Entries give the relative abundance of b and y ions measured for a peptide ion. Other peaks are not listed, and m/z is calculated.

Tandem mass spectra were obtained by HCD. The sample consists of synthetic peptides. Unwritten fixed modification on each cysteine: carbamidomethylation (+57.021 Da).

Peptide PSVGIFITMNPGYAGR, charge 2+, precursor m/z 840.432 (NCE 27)
(175.12,3) = y1
(185.09,14) = b2
(232.14,3) = y2
(284.16,12) = b3
(303.18,4) = y3
(341.18,27) = b4
(454.27,20) = b5
(601.33,17) = b6
(620.32,33) = y6
(714.42,11) = b7
(734.36,18) = y7
(865.40,24) = y8
(966.45,79) = y9
(1060.55,5) = b10
(1079.53,52) = y10
(1226.60,100) = y11
(1339.68,8) = y12
(1396.70,35) = y13
(1495.77,9) = y14

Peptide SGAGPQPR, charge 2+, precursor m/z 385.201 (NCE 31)
(145.06,58) = b2
(175.12,20) = y1
(216.10,15) = b3
(249.15,51) = y4++
(272.17,44) = y2
(273.12,4) = b4
(277.66,20) = y5++
(400.23,21) = y3
(497.28,65) = y4
(554.30,100) = y5
(625.34,40) = y6
(682.36,17) = y7

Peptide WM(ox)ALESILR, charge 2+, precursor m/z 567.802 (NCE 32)
(175.12,12) = y1
(288.20,7) = y2
(334.12,17) = b2
(401.29,3) = y3
(405.16,8) = b3
(474.76,2) = y8++
(488.32,23) = y4
(617.36,23) = y5
(730.45,29) = y6
(801.48,100) = y7
(948.52,14) = y8

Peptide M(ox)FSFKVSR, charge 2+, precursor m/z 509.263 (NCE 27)
(175.12,13) = y1
(262.15,18) = y2
(295.11,40) = b2
(318.70,3) = y5++
(361.22,30) = y3
(362.21,24) = y6++
(382.14,15) = b3
(435.75,13) = y7++
(489.31,28) = y4
(636.38,42) = y5
(723.41,100) = y6
(756.37,5) = b6
(843.41,4) = b7
(870.48,16) = y7

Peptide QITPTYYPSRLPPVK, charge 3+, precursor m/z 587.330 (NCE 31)
(147.11,34) = y1
(242.15,18) = b2
(246.18,4) = y2
(343.20,7) = b3
(343.23,4) = y3
(440.29,17) = y4
(447.28,22) = y8++
(528.81,21) = y9++
(553.37,3) = y5
(610.35,24) = y10++
(660.87,38) = y11++
(709.40,100) = y12++
(759.92,57) = y13++
(796.50,3) = y7
(807.44,2) = b14++
(816.46,4) = y14++
(893.56,48) = y8
(1056.62,14) = y9
(1219.68,8) = y10
(1320.73,4) = y11

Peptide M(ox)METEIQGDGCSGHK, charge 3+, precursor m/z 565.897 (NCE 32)
(147.11,20) = y1
(279.08,18) = b2
(284.17,4) = y2
(323.14,7) = y6++
(341.19,6) = y3
(408.13,7) = b3
(428.23,8) = y4
(473.20,4) = y9++
(509.17,7) = b4
(638.22,48) = b5
(645.28,34) = y6
(751.30,6) = b6
(760.30,18) = y7
(817.33,100) = y8
(945.38,17) = y9

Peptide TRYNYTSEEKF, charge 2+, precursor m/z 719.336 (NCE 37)
(166.09,10) = y1
(258.16,22) = b2
(294.18,62) = y2
(349.67,3) = b5++
(400.19,4) = b6++
(421.22,6) = b3
(423.22,7) = y3
(443.71,1) = b7++
(535.26,39) = b4
(552.27,3) = y4
(636.80,2) = b10++
(639.30,4) = y5
(698.33,32) = b5
(740.35,3) = y6
(799.37,23) = b6
(886.41,35) = b7
(1015.45,100) = b8
(1144.49,64) = b9
(1180.52,1) = y9
(1272.59,5) = b10

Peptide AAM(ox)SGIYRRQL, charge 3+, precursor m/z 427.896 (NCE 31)
(143.08,20) = b2
(290.12,2) = b3
(368.22,3) = y5++
(416.26,2) = y3
(424.76,2) = y6++
(453.27,19) = y7++
(496.79,100) = y8++
(570.30,94) = y9++
(605.82,34) = y10++

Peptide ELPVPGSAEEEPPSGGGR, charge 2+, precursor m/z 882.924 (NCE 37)
(175.12,2) = y1
(243.13,23) = b2
(289.16,2) = y3
(340.19,12) = b3
(346.18,3) = y4
(433.22,2) = y5
(443.21,1) = y9++
(530.27,7) = y6
(543.25,1) = y11++
(627.32,100) = y7
(663.80,17) = y14++
(756.36,14) = y8
(885.41,15) = y9
(1014.45,10) = y10
(1085.49,7) = y11
(1172.52,6) = y12
(1229.54,10) = y13
(1326.59,52) = y14
(1425.66,2) = y15
(1522.71,3) = y16

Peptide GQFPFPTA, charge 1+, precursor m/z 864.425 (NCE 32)
(186.09,26) = b2
(191.10,5) = y2
(288.16,100) = y3
(333.16,14) = b3
(430.21,8) = b4
(435.22,11) = y4
(532.28,21) = y5
(577.28,3) = b5
(679.34,9) = y6